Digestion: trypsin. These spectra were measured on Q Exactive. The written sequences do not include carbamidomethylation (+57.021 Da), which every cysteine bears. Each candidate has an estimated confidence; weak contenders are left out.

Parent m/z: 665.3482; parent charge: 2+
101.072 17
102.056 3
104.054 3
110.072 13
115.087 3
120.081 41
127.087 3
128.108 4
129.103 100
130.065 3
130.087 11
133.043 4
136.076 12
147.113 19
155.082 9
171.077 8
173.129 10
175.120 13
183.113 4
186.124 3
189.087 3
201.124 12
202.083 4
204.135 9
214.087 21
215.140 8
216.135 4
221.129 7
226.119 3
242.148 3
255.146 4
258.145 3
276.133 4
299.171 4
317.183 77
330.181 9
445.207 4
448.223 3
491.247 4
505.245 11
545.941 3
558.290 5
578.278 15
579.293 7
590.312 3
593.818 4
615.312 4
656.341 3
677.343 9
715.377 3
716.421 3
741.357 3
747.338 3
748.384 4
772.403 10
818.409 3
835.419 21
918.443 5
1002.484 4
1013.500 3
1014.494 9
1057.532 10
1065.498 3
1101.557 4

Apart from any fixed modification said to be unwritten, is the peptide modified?
Yes. What should be reported: oxidation on P12.

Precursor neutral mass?
The calculation (m/z − 1.00728) × 2 returns 1328.682 Da.

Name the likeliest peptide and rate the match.
1) GSKGDLGPIGMP[+15.9949]GK (strong, 95%)

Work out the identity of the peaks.
104.05 (immonium M), 129.10 (y1-H2O), 130.09 (y1-NH3), 147.11 (y1), 186.12 (y2-H2O), 204.14 (y2), 255.15 (b3-H2O), 299.17 (y3-H2O), 317.18 (y3), 330.18 (b4), 445.21 (b5), 448.22 (y4), 505.25 (y5), 558.29 (b6), 615.31 (b7), 656.34 (p-H2O++), 715.38 (y7), 772.40 (y8), 1013.50 (b11), 1057.53 (y11)
Further peaks fit a co-eluting peptide: VTFM[+15.9949]SAVSSQEK/2 at m/z 665.32, with 201.12 (b2), 491.25 (y4), 578.28 (y5), 677.34 (y6), 748.38 (y7), 835.42 (y8)